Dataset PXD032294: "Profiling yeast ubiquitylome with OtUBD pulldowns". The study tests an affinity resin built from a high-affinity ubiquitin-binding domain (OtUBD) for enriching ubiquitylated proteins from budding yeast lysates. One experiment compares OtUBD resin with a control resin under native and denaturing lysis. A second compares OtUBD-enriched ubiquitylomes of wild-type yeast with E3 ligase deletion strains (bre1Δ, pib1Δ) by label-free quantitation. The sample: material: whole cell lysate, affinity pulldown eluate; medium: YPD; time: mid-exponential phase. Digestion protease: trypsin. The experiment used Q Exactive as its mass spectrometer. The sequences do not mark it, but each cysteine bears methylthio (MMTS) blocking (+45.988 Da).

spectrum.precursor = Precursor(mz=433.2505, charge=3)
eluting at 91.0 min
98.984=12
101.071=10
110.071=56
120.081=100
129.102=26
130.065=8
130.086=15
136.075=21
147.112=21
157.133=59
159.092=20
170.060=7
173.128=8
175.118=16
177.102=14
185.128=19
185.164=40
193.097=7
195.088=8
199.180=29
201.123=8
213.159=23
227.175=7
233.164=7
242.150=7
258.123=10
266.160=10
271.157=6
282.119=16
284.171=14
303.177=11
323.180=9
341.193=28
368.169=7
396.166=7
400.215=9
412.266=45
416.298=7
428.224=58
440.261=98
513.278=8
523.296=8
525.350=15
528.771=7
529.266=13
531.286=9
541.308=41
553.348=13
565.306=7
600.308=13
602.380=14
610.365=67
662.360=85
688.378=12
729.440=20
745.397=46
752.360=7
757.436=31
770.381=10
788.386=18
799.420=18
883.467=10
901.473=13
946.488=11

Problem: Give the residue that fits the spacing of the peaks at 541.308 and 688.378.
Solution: Taking the difference yields 147.070, in agreement with phenylalanine (F), residue mass 147.068.

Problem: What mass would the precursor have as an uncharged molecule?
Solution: It comes to 1296.730 Da, via (m/z − 1.00728) × 3.

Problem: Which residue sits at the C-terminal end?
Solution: Residue: lysine (K).

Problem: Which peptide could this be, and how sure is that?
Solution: RPSVIGFLSGHK
Assignment confidence: very strong, 99%

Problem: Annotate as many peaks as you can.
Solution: 120.081 -> Imm-F | 440.261 -> b4 | 610.365 -> b6 | 428.224 -> y4 | 110.071 -> Imm-H | 745.397 -> y7 | 412.266 -> a4 | 541.308 -> y5 | 185.164 -> int(VI-CO) | 757.436 -> b7 | 341.193 -> b3 | 129.102 -> y1-H2O | 213.159 -> int(VI) | 147.112 -> y1 | 729.440 -> a7 | 282.119 -> int(SGH) | 525.350 -> a5 | 130.086 -> y1-NH3 | 284.171 -> y2 | 553.348 -> b5 | 688.378 -> y6 | 266.160 -> y2-H2O | 323.180 -> b3-H2O | 173.128 -> int(LS-CO) | 201.123 -> int(LS) | 523.296 -> y5-H2O | 195.088 -> int(GH) | 271.157 -> y5^2

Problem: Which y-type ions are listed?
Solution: y1, y2, y4, y5, y6 and y7.

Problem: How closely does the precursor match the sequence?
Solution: The error is -0.4 ppm, given a calculated m/z of 433.2507.

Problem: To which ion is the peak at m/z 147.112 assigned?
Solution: The peak at m/z 147.112 belongs to y1, i.e. the last residue (K), charge 1+.

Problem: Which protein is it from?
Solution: Protein ECM21 (ECM21, P38167), residues 773 to 784.